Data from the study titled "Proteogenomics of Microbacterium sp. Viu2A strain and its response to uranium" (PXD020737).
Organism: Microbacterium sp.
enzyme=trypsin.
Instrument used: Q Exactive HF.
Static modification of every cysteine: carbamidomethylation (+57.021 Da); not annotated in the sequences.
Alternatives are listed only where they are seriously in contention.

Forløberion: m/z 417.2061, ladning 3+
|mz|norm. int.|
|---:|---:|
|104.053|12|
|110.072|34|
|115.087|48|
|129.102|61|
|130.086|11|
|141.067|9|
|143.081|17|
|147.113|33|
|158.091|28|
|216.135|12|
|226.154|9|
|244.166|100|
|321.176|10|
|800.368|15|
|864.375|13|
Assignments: y1 +K 147.113; y2 +P 244.166; b2 +AA 143.081; y1-H2O 129.102; y1-NH3 130.086; y2-H2O 226.154; a2 115.087; imm(M) 104.053
Interpretation: AAM[Oxidation]SNLRMDPK
Assignment confidence: uncertain, 55%
Close rivals: AAMSNLRM[Oxidation]DPK [outside chance, 35%]